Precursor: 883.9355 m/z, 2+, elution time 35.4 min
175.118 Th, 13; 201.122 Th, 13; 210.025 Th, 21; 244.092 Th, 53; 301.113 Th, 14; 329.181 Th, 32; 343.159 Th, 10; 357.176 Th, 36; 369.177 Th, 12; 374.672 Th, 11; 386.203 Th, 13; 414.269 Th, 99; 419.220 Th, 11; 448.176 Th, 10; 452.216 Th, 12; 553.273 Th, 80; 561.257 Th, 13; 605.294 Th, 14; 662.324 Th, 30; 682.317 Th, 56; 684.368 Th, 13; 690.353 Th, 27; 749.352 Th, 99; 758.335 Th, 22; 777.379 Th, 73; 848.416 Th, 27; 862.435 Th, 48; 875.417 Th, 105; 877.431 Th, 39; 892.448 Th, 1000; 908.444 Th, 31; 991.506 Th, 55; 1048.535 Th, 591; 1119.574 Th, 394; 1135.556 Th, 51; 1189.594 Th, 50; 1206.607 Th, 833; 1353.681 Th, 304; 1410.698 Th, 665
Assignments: y1 (175.12), y3 (452.22), y4 (553.27), y5 (682.32), y7 (892.45), y8 (991.51), y9 (1048.54), y10 (1119.57), y11 (1206.61), y12 (1353.68), y13 (1410.70), y16++ (848.42), b3 (244.09), b4 (357.18), b6 (561.26), b10 (875.42), y6-H2O (777.38), y11-NH3 (1189.59), b9-H2O (758.34), a4 (329.18), internal-GDIG (343.16)
Proposed peptide: AGDIGFSAGVPLETYNR - very strong, 99%
Mods: none; Monoisotopic mass: 1765.8635 Da; Error: -4.0 ppm; Explained intensity: 89%; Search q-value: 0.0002; Precursor neutral mass: 1765.856 Da; Residues whose order the peaks leave open: G2-D3, P11-L12, Y15-N16

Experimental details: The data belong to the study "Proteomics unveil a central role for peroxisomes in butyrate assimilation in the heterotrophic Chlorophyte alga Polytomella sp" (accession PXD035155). Sampled organism(s): Polytomella sp. SAG 198.80. Sample conditions: strain: SAG 198.80; material: cells; medium: HBP medium with butyrate (1 gC/L); time: exponential growth phase. Digested with trypsin. The mass spectrometer was Q Exactive HF.